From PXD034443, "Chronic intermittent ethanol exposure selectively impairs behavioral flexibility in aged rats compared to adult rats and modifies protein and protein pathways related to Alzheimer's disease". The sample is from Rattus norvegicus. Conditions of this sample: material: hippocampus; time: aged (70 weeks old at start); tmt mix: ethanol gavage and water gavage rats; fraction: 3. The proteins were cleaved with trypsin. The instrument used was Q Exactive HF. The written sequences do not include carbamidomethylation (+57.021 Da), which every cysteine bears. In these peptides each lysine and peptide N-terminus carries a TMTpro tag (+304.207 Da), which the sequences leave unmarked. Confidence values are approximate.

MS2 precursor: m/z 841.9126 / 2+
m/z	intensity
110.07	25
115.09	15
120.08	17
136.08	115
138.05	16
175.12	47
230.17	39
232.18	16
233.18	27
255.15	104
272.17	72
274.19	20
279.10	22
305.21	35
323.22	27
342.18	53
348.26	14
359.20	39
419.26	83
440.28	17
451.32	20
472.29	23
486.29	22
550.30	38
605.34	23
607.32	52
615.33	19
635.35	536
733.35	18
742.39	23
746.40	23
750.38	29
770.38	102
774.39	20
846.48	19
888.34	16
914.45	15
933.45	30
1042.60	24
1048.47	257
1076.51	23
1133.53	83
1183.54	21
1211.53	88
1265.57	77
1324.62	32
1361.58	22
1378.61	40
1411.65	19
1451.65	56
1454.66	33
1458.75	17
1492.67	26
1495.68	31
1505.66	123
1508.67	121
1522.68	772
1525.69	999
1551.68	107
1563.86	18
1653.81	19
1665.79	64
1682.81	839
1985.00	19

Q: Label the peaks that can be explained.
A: y1 175.12; y2 272.17; y3 359.20; y4 472.29; y5 635.35; y6 750.38; y8 1076.51; y9 1133.53; b1 419.26; b2 550.30; b3 607.32; b4 770.38; b5 933.45; b6 1048.47; b7 1211.53; b8 1324.62; b9 1411.65; y2-NH3 255.15; y3-NH3 342.18; y6-NH3 733.35; a4 742.39; a7 1183.54; p 1682.81; Y immonium 136.08; tag ion 305.21

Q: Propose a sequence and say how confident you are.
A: NMGYYDYISPR [near certain, 99%]